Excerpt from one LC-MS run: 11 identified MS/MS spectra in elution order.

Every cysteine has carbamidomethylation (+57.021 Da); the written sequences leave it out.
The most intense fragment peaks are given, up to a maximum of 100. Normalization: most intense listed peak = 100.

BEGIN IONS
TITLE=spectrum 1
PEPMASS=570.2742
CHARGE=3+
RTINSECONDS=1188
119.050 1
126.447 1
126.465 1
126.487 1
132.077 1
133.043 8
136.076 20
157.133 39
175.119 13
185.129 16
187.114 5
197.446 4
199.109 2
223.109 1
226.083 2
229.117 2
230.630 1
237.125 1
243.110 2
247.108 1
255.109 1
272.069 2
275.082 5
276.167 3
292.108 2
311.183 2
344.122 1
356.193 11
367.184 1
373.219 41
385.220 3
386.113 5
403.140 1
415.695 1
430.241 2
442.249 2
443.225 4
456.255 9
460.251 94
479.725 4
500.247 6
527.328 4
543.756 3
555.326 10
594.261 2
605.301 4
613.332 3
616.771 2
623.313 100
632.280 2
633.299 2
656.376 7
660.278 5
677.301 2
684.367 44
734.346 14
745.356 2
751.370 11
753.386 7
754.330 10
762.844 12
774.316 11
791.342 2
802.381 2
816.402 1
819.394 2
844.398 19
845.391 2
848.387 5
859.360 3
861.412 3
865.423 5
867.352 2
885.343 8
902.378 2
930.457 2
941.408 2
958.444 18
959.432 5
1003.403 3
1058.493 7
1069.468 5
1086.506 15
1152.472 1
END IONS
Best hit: ALDRVECNQYSPTR
Probability correct: 0.99
Molecular formula: C70H113N23O25S | Cleavages seen: 12 of 13 | Source protein: Aminotransferase class I/classII large domain-containing protein (SMACR_04085, A0A8S8ZGY7) | Species: Sordaria macrospora
Interpreted peaks: 133.043 -> immonium C(cam); 136.076 -> immonium Y; 157.133 -> a2; 175.119 -> y1; 185.129 -> b2; 187.114 -> y3²⁺; 199.109 -> int(PT); 229.117 -> int(LD); 230.630 -> y4²⁺; 243.110 -> int(NQ); 275.082 -> int(CN); 276.167 -> y2; 356.193 -> y3-NH3; 367.184 -> y6-H2O²⁺; 373.219 -> y3; 385.220 -> int(LDR); 403.140 -> int(CNQ); 442.249 -> y4-H2O; 443.225 -> y4-NH3; 456.255 -> b4; 460.251 -> y4; 479.725 -> b8²⁺; 500.247 -> int(DRVE); 527.328 -> a5; 543.756 -> b9²⁺; 555.326 -> b5; 605.301 -> y5-H2O; 616.771 -> b10-NH3²⁺; 623.313 -> y5; 656.376 -> a6; 660.278 -> b11-NH3²⁺; 684.367 -> b6; 734.346 -> y6-NH3; 751.370 -> y6; 754.330 -> y12-NH3²⁺; 762.844 -> y12²⁺; 816.402 -> a7; 819.394 -> y13²⁺; 844.398 -> b7; 848.387 -> y7-NH3; 865.423 -> y7; 941.408 -> b8-NH3; 958.444 -> b8; 1069.468 -> b9-NH3; 1086.506 -> b9

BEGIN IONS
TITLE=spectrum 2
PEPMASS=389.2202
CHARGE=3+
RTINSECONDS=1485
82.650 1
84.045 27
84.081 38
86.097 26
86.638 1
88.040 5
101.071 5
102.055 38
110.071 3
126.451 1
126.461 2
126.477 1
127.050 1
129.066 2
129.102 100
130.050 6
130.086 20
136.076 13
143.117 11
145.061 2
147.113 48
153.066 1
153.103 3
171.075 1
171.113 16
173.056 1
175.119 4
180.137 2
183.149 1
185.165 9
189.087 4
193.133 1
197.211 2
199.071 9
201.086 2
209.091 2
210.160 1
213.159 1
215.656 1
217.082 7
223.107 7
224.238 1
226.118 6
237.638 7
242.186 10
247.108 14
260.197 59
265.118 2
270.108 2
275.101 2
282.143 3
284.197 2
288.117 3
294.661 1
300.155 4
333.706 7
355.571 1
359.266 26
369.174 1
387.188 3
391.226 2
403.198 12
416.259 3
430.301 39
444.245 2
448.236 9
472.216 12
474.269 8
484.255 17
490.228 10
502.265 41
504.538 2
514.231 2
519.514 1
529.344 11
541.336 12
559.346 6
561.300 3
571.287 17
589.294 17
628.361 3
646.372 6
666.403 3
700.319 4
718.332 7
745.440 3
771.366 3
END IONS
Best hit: EYKVSEAVLK
Probability correct: 0.99
Molecular formula: C53H88N12O17 | Cleavages seen: 7 of 9 | Source protein: Uncharacterized protein (SMACR_06622, A0A8S8ZM73) | Species: Sordaria macrospora
Interpreted peaks: 84.045 -> immonium E-H2O; 84.081 -> immonium K-NH3; 86.097 -> immonium L/I; 102.055 -> a1; 129.102 -> y1-H2O; 130.086 -> y1-NH3; 136.076 -> immonium Y; 143.117 -> int(AV-CO); 147.113 -> y1; 171.113 -> int(AV); 180.137 -> y3²⁺; 185.165 -> int(VL-CO); 189.087 -> int(SE-CO); 199.071 -> int(SE-H2O); 201.086 -> int(EA); 213.159 -> int(VL); 215.656 -> y4²⁺; 217.082 -> int(SE); 242.186 -> y2-H2O; 260.197 -> y2; 265.118 -> a2; 270.108 -> int(SEA-H2O); 275.101 -> b2-H2O; 282.143 -> int(EAV-H2O); 284.197 -> int(AVL); 288.117 -> int(SEA); 300.155 -> int(EAV); 359.266 -> y3; 387.188 -> int(VSEA); 403.198 -> b3-H2O; 430.301 -> y4; 444.245 -> int(KVSE); 502.265 -> b4-H2O; 541.336 -> y5-H2O; 559.346 -> y5; 589.294 -> b5-H2O; 628.361 -> y6-H2O; 646.372 -> y6; 745.440 -> y7

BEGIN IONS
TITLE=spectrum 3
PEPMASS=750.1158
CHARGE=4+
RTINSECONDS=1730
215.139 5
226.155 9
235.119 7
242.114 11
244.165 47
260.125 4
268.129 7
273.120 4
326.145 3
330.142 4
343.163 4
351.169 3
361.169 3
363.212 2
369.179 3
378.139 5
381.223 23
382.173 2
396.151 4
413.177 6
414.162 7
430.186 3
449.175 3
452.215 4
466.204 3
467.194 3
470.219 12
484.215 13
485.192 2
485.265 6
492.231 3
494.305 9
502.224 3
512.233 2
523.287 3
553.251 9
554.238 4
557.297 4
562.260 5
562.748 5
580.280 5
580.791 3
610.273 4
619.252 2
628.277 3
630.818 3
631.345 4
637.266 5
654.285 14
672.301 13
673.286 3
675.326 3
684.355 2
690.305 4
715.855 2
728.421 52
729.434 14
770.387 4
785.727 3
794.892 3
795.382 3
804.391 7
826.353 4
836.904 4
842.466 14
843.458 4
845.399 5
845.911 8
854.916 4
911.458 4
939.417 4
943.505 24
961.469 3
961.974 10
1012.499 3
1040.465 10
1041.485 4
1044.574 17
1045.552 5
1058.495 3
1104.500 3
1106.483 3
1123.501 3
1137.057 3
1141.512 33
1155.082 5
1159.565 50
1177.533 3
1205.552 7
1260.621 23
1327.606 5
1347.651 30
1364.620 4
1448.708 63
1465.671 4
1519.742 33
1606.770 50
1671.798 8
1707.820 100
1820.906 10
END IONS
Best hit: SANGTASTPSTTTITSATSTDTTNPHLHPK
Probability correct: 0.99
Molecular formula: C123H201N37O50 | Cleavages seen: 20 of 29 | Source protein: tRNA-dihydrouridine(16/17) synthase [NAD(P)(+)] (SMACR_00151, A0A8S8ZJ44) | Species: Sordaria macrospora
Interpreted peaks: 215.139 -> int(TI); 226.155 -> y2-H2O; 235.119 -> int(PH); 242.114 -> int(TAS-H2O); 244.165 -> y2; 260.125 -> int(TAS); 273.120 -> b3; 330.142 -> b4; 361.169 -> int(TAST); 363.212 -> y3-H2O; 381.223 -> y3; 413.177 -> b5-H2O; 414.162 -> b5-NH3; 484.215 -> b6-H2O; 485.192 -> b6-NH3; 494.305 -> y4; 502.224 -> b6; 630.818 -> y11²⁺; 672.301 -> b8-H2O; 673.286 -> b8-NH3; 690.305 -> b8; 715.855 -> y13-H2O²⁺; 728.421 -> y6; 794.892 -> y15-H2O²⁺; 795.382 -> y15-NH3²⁺; 842.466 -> y7; 845.399 -> y16-H2O²⁺; 845.911 -> y16-NH3²⁺; 943.505 -> y8; 961.469 -> y18²⁺; 1044.574 -> y9; 1058.495 -> b12-H2O; 1159.565 -> y10; 1177.533 -> b13; 1260.621 -> y11; 1347.651 -> y12; 1448.708 -> y13; 1519.742 -> y14; 1606.770 -> y15; 1707.820 -> y16; 1820.906 -> y17

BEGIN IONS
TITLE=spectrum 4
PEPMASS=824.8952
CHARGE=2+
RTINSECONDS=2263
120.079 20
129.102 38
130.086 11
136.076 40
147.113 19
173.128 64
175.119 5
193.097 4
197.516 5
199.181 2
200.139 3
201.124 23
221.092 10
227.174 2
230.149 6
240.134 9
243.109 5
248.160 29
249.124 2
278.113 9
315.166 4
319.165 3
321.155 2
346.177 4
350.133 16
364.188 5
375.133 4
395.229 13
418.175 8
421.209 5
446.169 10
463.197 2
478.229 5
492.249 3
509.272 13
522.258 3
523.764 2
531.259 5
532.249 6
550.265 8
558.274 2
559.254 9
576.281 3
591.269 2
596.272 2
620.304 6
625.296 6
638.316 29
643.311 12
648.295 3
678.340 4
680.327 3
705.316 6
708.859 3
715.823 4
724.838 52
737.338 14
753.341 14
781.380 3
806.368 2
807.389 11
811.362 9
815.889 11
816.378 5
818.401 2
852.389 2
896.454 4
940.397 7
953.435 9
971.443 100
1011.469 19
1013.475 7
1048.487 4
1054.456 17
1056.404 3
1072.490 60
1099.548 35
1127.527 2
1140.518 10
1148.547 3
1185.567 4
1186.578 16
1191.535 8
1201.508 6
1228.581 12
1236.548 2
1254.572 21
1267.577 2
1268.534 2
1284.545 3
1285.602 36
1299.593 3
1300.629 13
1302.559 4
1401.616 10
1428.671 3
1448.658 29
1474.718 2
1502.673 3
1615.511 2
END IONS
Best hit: SIYGEKFADENFTK
Probability correct: 0.99
Molecular formula: C75H109N17O25 | Cleavages seen: 12 of 13 | Source protein: Peptidyl-prolyl cis-trans isomerase (SMACR_01404, A0A8S8ZUD7) | Species: Sordaria macrospora
Interpreted peaks: 120.079 -> immonium F; 129.102 -> y1-H2O; 130.086 -> y1-NH3; 136.076 -> immonium Y; 147.113 -> y1; 173.128 -> a2; 201.124 -> b2; 230.149 -> y2-H2O; 248.160 -> y2; 249.124 -> int(FT); 315.166 -> int(GEK); 346.177 -> b3-H2O; 350.133 -> int(YGE); 364.188 -> b3; 395.229 -> y3; 421.209 -> b4; 478.229 -> int(YGEK); 492.249 -> y4-NH3; 509.272 -> y4; 532.249 -> b5-H2O; 550.265 -> y9²⁺; 620.304 -> y5-H2O; 638.316 -> y5; 643.311 -> y11²⁺; 678.340 -> b6; 715.823 -> y12-H2O²⁺; 724.838 -> y12²⁺; 753.341 -> y6; 781.380 -> y13²⁺; 806.368 -> y7-H2O; 807.389 -> b7-H2O; 815.889 -> precursor-H2O²⁺; 816.378 -> precursor-NH3²⁺; 896.454 -> b8; 953.435 -> y8-H2O; 971.443 -> y8; 1011.469 -> b9; 1099.548 -> y9; 1140.518 -> b10; 1228.581 -> y10; 1236.548 -> b11-H2O; 1254.572 -> b11; 1267.577 -> y11-H2O; 1285.602 -> y11; 1401.616 -> b12; 1448.658 -> y12; 1502.673 -> b13
Further peaks fit a co-eluting peptide: GYGANITFSGSTSTER/2 at m/z 824.38, with 175.119 -> y1; 221.092 -> b2; 278.113 -> b3; 576.281 -> b6; 737.338 -> y7; 1072.490 -> y10; 1185.567 -> y11

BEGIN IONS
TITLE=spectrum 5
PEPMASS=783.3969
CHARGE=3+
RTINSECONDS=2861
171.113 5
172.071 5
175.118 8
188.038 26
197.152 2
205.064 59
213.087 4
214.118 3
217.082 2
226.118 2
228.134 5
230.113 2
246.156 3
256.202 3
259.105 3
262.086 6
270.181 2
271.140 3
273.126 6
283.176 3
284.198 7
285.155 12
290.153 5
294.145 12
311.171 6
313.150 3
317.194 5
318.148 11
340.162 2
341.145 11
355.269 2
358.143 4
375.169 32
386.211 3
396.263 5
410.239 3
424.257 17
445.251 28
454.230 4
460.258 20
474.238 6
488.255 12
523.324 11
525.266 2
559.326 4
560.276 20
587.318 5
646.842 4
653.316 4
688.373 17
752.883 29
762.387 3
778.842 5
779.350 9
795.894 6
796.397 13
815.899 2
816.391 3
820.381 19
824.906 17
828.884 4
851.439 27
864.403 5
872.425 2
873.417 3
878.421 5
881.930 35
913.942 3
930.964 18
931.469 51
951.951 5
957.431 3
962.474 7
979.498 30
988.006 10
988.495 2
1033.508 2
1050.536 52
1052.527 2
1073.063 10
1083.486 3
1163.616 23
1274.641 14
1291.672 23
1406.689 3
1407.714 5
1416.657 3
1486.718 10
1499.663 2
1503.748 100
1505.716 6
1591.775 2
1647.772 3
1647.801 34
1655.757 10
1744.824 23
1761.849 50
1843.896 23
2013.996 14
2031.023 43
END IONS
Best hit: GM(+15.99)IGIVNGSPDQLAQYKDQAAR
Probability correct: 0.99
Molecular formula: C99H162N30O34S | Cleavages seen: 20 of 21 | Source protein: Extracellular serine-rich protein (SMACR_07157, A0A8S8ZQM1) | Species: Sordaria macrospora
Interpreted peaks: 171.113 -> int(IG); 172.071 -> int(NG); 175.118 -> y1; 205.064 -> b2; 213.087 -> int(PD); 214.118 -> int(VN); 246.156 -> y2; 259.105 -> int(NGS); 270.181 -> int(GIV); 271.140 -> int(VNG); 284.198 -> int(IGI); 290.153 -> a3; 311.171 -> b4-CH4SO; 317.194 -> y3; 318.148 -> b3; 341.145 -> int(PDQ); 375.169 -> b4; 424.257 -> b5-CH4SO; 445.251 -> y4; 454.230 -> int(PDQL); 460.258 -> a5; 488.255 -> b5; 523.324 -> b6-CH4SO; 525.266 -> int(PDQLA); 559.326 -> a6; 560.276 -> y5; 587.318 -> b6; 688.373 -> y6; 795.894 -> y14²⁺; 815.899 -> y15-NH3²⁺; 851.439 -> y7; 872.425 -> y16-H2O²⁺; 930.964 -> y17²⁺; 962.474 -> y8-NH3; 979.498 -> y8; 1033.508 -> y9-NH3; 1050.536 -> y9; 1163.616 -> y10; 1274.641 -> y11-NH3; 1291.672 -> y11; 1406.689 -> y12; 1486.718 -> y13-NH3; 1503.748 -> y13; 1647.801 -> y15; 1744.824 -> y16-NH3; 1761.849 -> y16; 1843.896 -> y17-NH3; 2031.023 -> y19

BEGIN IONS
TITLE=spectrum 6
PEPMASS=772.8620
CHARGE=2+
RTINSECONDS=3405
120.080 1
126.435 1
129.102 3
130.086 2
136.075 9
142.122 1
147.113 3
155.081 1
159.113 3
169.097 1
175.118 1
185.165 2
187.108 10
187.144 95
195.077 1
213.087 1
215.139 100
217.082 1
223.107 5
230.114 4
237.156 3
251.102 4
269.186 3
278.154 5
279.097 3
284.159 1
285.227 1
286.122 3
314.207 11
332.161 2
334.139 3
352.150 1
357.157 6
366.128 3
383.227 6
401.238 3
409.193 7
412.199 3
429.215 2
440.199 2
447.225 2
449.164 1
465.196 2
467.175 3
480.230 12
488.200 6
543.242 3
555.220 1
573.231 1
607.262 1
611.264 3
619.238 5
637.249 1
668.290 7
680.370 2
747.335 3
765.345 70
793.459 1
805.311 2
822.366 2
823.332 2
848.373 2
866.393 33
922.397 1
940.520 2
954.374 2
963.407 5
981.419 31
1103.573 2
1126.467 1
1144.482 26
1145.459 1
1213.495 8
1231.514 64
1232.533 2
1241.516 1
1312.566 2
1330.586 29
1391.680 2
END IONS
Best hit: TLVSYDTPGMAMMK
Probability correct: 0.99
Molecular formula: C66H109N15O21S3 | Cleavages seen: 11 of 13 | Source protein: chitinase (SMACR_06074, A0A8S8ZG41) | Species: Sordaria macrospora
Interpreted peaks: 129.102 -> y1-H2O; 130.086 -> y1-NH3; 136.075 -> immonium Y; 147.113 -> y1; 155.081 -> int(PG); 159.113 -> int(VS-CO); 169.097 -> int(VS-H2O); 187.108 -> int(VS); 187.144 -> a2; 215.139 -> b2; 217.082 -> int(DT); 223.107 -> int(SY-CO); 251.102 -> int(SY); 278.154 -> y2; 279.097 -> int(YD); 286.122 -> int(PGM); 314.207 -> b3; 357.157 -> int(PGMA); 366.128 -> int(SYD); 383.227 -> b4-H2O; 401.238 -> b4; 409.193 -> y3; 465.196 -> int(VSYD); 467.175 -> int(SYDT); 480.230 -> y4; 488.200 -> int(PGMAM); 619.238 -> int(PGMAMM); 668.290 -> y6; 765.345 -> y7; 866.393 -> y8; 963.407 -> y9-H2O; 981.419 -> y9; 1126.467 -> y10-H2O; 1144.482 -> y10; 1213.495 -> y11-H2O; 1231.514 -> y11; 1312.566 -> y12-H2O; 1330.586 -> y12
Further peaks fit a co-eluting peptide: TQELSDDHCQYFIYQTLR/3 at m/z 773.02, with 175.118 -> y1; 230.114 -> b2; 680.370 -> y5; 793.459 -> y6; 940.520 -> y7; 1391.680 -> y10

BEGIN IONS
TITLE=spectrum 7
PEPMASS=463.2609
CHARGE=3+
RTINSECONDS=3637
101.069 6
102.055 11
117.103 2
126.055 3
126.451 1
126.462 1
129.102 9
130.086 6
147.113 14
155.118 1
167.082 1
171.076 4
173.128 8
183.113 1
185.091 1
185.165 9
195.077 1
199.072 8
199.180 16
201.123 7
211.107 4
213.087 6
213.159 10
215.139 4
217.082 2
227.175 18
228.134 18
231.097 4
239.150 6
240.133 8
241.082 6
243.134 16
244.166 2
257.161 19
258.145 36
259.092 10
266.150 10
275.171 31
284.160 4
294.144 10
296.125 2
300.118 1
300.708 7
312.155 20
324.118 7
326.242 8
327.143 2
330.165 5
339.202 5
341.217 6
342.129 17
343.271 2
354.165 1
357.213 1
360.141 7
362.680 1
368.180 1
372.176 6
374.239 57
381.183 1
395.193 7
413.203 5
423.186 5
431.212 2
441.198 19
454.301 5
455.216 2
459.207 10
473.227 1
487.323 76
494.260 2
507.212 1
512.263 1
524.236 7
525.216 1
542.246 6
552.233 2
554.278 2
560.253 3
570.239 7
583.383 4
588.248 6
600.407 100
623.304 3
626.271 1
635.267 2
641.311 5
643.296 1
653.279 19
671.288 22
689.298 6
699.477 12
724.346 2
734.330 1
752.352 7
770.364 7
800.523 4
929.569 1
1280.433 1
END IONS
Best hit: ESLEETVLLVQK
Probability correct: 0.99
Molecular formula: C61H106N14O22 | Cleavages seen: 10 of 11 | Source protein: IMP-specific 5'-nucleotidase 1 (SMACR_05391, A0A8S8ZNF0) | Species: Sordaria macrospora
Interpreted peaks: 101.069 -> immonium Q; 102.055 -> a1; 129.102 -> y1-H2O; 130.086 -> y1-NH3; 147.113 -> y1; 173.128 -> int(SL-CO); 183.113 -> int(SL-H2O); 185.165 -> int(VL-CO); 199.072 -> b2-H2O; 199.180 -> int(LL-CO); 201.123 -> int(SL); 213.087 -> int(ET-H2O); 213.159 -> int(VL); 215.139 -> int(LE-CO); 217.082 -> b2; 227.175 -> int(LL); 228.134 -> int(VQ); 231.097 -> int(ET); 241.082 -> int(EE-H2O); 243.134 -> int(LE); 244.166 -> y4²⁺; 257.161 -> y2-H2O; 258.145 -> y2-NH3; 259.092 -> int(EE); 275.171 -> y2; 300.708 -> y5²⁺; 312.155 -> b3-H2O; 326.242 -> int(VLL); 330.165 -> b3; 341.217 -> int(LVQ); 342.129 -> int(EET-H2O); 354.165 -> int(LEE-H2O); 357.213 -> y3-NH3; 360.141 -> int(EET); 372.176 -> int(LEE); 374.239 -> y3; 431.212 -> a4; 441.198 -> b4-H2O; 454.301 -> int(LLVQ); 459.207 -> b4; 473.227 -> int(LEET); 487.323 -> y4; 560.253 -> a5; 570.239 -> b5-H2O; 583.383 -> y5-NH3; 588.248 -> b5; 600.407 -> y5; 671.288 -> b6-H2O; 689.298 -> b6; 699.477 -> y6; 800.523 -> y7; 929.569 -> y8

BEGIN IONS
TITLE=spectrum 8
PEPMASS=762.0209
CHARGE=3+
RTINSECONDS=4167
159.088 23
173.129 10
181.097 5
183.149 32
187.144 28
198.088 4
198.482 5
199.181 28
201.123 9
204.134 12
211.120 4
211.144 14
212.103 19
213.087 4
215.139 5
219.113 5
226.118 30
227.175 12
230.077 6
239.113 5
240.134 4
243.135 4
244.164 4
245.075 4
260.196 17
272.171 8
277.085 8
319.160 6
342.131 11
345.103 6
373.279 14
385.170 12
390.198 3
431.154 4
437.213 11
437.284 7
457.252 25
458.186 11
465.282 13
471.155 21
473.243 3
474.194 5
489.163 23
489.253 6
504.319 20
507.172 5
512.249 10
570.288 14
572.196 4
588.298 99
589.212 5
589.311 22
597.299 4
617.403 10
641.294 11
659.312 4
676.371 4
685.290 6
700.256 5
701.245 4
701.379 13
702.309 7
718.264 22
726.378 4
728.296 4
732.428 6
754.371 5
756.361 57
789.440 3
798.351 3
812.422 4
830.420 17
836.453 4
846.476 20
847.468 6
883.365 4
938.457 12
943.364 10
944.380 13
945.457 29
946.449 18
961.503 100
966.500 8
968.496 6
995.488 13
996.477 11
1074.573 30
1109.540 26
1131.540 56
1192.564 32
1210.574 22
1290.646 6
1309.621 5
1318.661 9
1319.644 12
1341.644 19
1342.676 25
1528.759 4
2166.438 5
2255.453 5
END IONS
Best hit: ETEM(+15.99)PNPQPLWDEIPTADGK
Probability correct: 0.99
Molecular formula: C99H150N24O36S | Cleavages seen: 11 of 19 | Source protein: Oxidoreductase (SMACR_08481, A0A8S8ZJW1) | Species: Sordaria macrospora
Interpreted peaks: 204.134 -> y2; 213.087 -> b2-H2O; 319.160 -> y3; 342.131 -> b3-H2O; 385.170 -> int(PTAD); 390.198 -> y4; 431.154 -> int(WDE); 437.213 -> int(PNPQ); 473.243 -> y5-H2O; 489.163 -> b4-H2O; 507.172 -> b4; 512.249 -> int(PLWD); 570.288 -> y6-H2O; 588.298 -> y6; 641.294 -> int(PLWDE); 700.256 -> b6-H2O; 701.245 -> b6-NH3; 701.379 -> y7; 718.264 -> b6; 754.371 -> int(PLWDEI); 812.422 -> y8-H2O; 830.420 -> y8; 945.457 -> y9; 1131.540 -> y10; 1341.644 -> y12
Further peaks fit a co-eluting peptide: IITHPNFNGNTLDNDIMLIK/3 at m/z 761.73, with 227.175 -> b2; 260.196 -> y2; 373.279 -> y3; 465.282 -> b4; 504.319 -> y4; 617.403 -> y5; 676.371 -> b6; 732.428 -> y6; 846.476 -> y7; 961.503 -> y8

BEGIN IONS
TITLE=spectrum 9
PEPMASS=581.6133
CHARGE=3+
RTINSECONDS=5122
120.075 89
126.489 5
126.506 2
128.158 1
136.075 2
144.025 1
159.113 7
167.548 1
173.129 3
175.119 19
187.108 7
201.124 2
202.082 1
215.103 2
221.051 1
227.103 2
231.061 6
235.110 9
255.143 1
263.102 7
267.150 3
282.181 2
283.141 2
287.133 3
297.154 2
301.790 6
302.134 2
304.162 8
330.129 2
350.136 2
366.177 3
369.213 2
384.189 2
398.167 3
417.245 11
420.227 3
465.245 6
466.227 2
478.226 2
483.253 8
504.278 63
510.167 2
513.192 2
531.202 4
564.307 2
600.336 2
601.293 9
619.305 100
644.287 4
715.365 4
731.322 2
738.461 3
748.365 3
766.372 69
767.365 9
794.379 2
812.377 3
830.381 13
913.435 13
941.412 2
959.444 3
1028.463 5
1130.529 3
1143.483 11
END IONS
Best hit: VSLGGSVDDFFDSLER
Probability correct: 0.99
Molecular formula: C76H115N19O28 | Cleavages seen: 10 of 15 | Source protein: Alpha-mannosidase (SMACR_00353, A0A8S8ZHH8) | Species: Sordaria macrospora
Interpreted peaks: 159.113 -> a2; 173.129 -> int(SL-CO); 175.119 -> y1; 187.108 -> b2; 201.124 -> int(SL); 202.082 -> int(GGS); 215.103 -> int(VD); 231.061 -> int(DD); 263.102 -> int(DF); 282.181 -> b3-H2O; 287.133 -> y2-NH3; 302.134 -> int(SVD); 304.162 -> y2; 330.129 -> int(VDD); 350.136 -> int(FDS); 417.245 -> y3; 483.253 -> b6-H2O; 504.278 -> y4; 600.336 -> b7; 601.293 -> y5-H2O; 619.305 -> y5; 715.365 -> b8; 748.365 -> y6-H2O; 766.372 -> y6; 812.377 -> b9-H2O; 830.381 -> b9; 913.435 -> y7; 959.444 -> b10-H2O; 1028.463 -> y8; 1143.483 -> y9

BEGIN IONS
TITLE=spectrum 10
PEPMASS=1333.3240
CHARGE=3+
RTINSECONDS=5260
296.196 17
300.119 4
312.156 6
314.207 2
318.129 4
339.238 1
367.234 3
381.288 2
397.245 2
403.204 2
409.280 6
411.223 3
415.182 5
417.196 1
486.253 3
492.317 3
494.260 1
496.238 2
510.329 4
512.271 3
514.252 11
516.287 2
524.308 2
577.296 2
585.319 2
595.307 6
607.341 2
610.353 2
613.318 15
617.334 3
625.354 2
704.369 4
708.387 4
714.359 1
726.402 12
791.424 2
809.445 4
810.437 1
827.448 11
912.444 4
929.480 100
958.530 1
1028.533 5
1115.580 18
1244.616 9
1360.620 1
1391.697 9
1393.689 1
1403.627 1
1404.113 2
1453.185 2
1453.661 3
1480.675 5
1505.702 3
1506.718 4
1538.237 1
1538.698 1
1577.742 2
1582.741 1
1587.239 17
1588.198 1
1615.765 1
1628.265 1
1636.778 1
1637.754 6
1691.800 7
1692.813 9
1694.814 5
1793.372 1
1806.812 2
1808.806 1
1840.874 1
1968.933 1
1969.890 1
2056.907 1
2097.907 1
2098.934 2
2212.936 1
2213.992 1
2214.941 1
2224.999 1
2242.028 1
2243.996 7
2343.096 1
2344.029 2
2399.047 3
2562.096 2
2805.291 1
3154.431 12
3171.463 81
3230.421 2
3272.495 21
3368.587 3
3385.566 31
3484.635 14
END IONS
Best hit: TTDPVVLTPGLVSGVYGKDEYDWNFESVPQSTLNNR
Probability correct: 0.99
Molecular formula: C178H269N45O60 | Cleavages seen: 22 of 35 | Source protein: Glucose-methanol-choline oxidoreductase N-terminal domain-containing protein (SMACR_03818, A0A8S8ZLY7) | Species: Sordaria macrospora
Interpreted peaks: 296.196 -> int(PVV); 300.119 -> b3-H2O; 312.156 -> int(DPV); 314.207 -> int(VLT); 318.129 -> b3; 367.234 -> int(PGLV); 403.204 -> y3; 409.280 -> int(PVVL); 411.223 -> int(DPVV); 415.182 -> b4; 486.253 -> a5; 496.238 -> b5-H2O; 510.329 -> int(PVVLT); 514.252 -> b5; 516.287 -> y4; 585.319 -> a6; 595.307 -> b6-H2O; 613.318 -> b6; 617.334 -> y5; 704.369 -> y6; 708.387 -> b7-H2O; 726.402 -> b7; 809.445 -> b8-H2O; 827.448 -> b8; 912.444 -> y8-NH3; 929.480 -> y8; 1028.533 -> y9; 1115.580 -> y10; 1244.616 -> y11; 1391.697 -> y12; 1577.742 -> y28-NH3²⁺; 1628.265 -> y29-NH3²⁺; 1636.778 -> y29²⁺; 1691.800 -> y14; 1692.813 -> y14 13C; 1806.812 -> y15; 1969.890 -> y16; 2098.934 -> y17; 2213.992 -> y18; 2399.047 -> y20; 2805.291 -> y24; 3154.431 -> y28-NH3; 3171.463 -> y28; 3272.495 -> y29; 3368.587 -> y30-NH3; 3484.635 -> y31

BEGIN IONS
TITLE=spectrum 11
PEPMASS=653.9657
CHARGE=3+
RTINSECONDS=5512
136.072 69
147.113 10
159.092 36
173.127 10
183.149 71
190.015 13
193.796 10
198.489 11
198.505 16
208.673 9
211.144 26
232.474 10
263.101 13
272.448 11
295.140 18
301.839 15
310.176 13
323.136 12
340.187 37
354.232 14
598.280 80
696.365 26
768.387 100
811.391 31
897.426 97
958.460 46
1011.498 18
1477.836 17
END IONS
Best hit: EGFQYDYVFDWTVYK
Probability correct: 0.90
Molecular formula: C96H122N18O27 | Cleavages seen: 5 of 14 | Source protein: non-specific serine/threonine protein kinase (SMACR_01363, A0A8S8ZYD9) | Species: Sordaria macrospora
Interpreted peaks: 136.072 -> immonium Y; 147.113 -> y1; 159.092 -> immonium W; 310.176 -> y2; 696.365 -> y5; 811.391 -> y6; 958.460 -> y7

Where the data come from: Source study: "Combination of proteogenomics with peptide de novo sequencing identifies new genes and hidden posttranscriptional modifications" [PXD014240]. Organism of origin: Sordaria macrospora. Sample conditions: strain: R19027 (wild type); genotype: wild type; genome: PRJNA391581; material: mycelium; time: 7 days; medium: BMM liquid medium; method: trypsin digestion, pH 8. Protein digestion was performed with trypsin.